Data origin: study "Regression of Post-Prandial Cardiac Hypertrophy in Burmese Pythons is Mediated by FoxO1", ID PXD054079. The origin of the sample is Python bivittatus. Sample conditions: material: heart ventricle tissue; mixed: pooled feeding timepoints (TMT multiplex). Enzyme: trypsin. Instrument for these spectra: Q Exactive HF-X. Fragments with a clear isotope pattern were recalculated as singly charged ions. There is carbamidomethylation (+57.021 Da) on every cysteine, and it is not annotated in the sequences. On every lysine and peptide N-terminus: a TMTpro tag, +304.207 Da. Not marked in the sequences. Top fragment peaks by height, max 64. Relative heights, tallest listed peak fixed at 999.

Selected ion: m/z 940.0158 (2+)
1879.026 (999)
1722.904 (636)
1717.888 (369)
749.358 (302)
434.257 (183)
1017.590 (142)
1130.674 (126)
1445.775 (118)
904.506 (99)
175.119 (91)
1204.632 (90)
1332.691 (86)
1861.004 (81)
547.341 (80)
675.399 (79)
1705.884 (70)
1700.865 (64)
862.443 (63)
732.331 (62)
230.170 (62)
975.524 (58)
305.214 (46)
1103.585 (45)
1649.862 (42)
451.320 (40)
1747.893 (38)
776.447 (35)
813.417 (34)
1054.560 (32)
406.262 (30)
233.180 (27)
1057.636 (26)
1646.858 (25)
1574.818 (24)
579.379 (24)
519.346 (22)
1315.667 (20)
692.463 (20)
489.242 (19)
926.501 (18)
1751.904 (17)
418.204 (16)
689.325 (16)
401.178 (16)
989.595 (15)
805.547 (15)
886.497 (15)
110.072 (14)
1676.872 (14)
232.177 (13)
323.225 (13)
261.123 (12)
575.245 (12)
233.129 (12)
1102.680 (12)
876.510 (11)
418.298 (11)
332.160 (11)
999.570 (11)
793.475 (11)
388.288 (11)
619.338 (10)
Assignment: EIQTQLIPYANER
P(correct): 0.99
Modifications: only the fixed ones
Chemical formula: C77[13C]7H136N20[15N]2O26
Calculated monoisotopic mass: 1878.0172 Da
Precursor error: -0.1 ppm
Explained intensity: 62%
Bond coverage: 10 of 12
From protein: Methyltransferase DDB_G0268948 (LOC103066324, A0A9F2R9H0)
Protein positions: 161-173
Taxon: Python bivittatus
Peak identities: y1 at 175.119 | tag ion at 305.214 | internal-PYA at 332.160 | y3-NH3 at 401.178 | a1 at 406.262 | y3 at 418.204 | b1 at 434.257 | y4 at 489.242 | a2 at 519.346 | b2 at 547.341 | internal-PYANE at 575.245 | b3 at 675.399 | y6-NH3 at 732.331 | y6 at 749.358 | b4 at 776.447 | y7 at 862.443 | a5 at 876.510 | b5-H2O at 886.497 | b5 at 904.506 | y8 at 975.524 | a6 at 989.595 | b6 at 1017.590 | a7 at 1102.680 | y9 at 1103.585 | b7 at 1130.674 | y10 at 1204.632 | y11-NH3 at 1315.667 | y11 at 1332.691 | y12 at 1445.775 | precursor at 1879.026